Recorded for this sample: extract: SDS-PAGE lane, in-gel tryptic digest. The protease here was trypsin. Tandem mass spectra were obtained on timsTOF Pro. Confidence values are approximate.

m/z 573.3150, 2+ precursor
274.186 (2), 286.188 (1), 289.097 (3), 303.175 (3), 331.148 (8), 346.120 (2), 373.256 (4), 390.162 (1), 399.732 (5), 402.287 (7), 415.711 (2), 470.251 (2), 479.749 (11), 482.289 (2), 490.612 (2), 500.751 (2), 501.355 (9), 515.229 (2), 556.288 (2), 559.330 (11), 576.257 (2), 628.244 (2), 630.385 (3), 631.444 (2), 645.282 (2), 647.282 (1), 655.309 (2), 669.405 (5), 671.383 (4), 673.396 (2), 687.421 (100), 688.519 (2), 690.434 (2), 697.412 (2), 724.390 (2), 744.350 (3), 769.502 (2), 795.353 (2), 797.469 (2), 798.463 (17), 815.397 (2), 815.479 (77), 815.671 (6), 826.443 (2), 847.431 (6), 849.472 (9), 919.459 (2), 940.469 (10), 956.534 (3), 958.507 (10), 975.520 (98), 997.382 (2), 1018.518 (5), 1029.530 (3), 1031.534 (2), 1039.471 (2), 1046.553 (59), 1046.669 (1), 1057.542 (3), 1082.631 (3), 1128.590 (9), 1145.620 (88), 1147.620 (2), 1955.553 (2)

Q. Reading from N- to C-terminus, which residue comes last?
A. Lysine [K].

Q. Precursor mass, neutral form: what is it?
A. The m/z less the proton mass (1.00728), all multiplied by 2, is 1144.615 Da.

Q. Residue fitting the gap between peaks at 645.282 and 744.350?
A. The match is valine (V): gap 99.068, residue mass 99.068.

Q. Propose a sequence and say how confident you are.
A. VAC(+57.02)QGEVVRK [secure, 99%]

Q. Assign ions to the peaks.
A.
402.287	y3+
501.355	y4+
687.421	y6+
815.479	y7+
975.520	y8+
1046.553	y9+
331.148	b3+
645.282	b6+
744.350	b7+
286.188	y2-NH3+
669.405	y6-H2O+
797.469	y7-H2O+
798.463	y7-NH3+
399.732	y7-NH3++
479.749	y8-NH3++
1029.530	y9-NH3+
628.244	b6-NH3+
1145.620	prec+
289.097	internal C(+57.02)Q
346.120	internal C(+57.02)QG

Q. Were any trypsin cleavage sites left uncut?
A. 1, namely after R9.

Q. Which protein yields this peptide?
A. Bifunctional glutamate/proline--tRNA ligase (Eprs1, Q8CGC7), residues 908 to 917.

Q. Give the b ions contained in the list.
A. b3, b6 and b7.